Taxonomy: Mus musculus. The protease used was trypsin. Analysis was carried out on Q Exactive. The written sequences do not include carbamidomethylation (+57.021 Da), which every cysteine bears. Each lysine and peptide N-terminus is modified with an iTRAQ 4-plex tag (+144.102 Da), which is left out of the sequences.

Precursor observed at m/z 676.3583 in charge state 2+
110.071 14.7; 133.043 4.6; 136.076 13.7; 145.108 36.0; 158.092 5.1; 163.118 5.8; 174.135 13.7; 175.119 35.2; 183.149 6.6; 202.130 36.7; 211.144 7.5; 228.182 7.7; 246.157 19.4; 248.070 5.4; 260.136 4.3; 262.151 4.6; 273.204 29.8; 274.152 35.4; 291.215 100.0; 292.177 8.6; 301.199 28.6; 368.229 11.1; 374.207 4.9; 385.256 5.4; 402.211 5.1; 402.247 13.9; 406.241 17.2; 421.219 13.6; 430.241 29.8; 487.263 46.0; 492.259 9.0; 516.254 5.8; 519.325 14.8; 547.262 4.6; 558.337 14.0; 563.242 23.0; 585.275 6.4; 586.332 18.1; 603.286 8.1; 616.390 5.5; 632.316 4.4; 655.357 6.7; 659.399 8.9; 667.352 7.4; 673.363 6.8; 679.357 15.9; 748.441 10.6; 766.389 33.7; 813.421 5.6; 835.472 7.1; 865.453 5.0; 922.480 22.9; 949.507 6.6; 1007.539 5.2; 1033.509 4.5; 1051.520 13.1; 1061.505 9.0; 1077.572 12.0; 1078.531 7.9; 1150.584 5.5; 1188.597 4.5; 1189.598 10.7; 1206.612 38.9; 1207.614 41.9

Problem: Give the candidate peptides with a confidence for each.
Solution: GVEGVSCLDK
Estimated probability: 99%
Next best: none close

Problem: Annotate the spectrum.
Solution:
y1 291.215
b4 487.263
b1 202.130
cleaved tag 145.108
y5 766.389
b3 430.241
a2 273.204
b2 301.199
y7 922.480
b5 586.332
y2 406.241
y4 679.357
y3 519.325
a5 558.337
a3 402.247
a1 174.135
y8 1051.520
b9 1061.505
parent-H2O 2+ 667.352
b6 673.363
b6-H2O 655.357
y9 1150.584
internal SC 248.070
y6 865.453
C(cam) immonium 133.043
y8-H2O 1033.509

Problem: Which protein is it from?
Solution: Zonadhesin (Zan, O88799), residues 1330 to 1339 (not unique: other genes encoding it, 1).

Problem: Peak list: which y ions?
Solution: y1, y2, y3, y4, y5, y6, y7, y8 and y9.

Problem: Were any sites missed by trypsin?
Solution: Zero.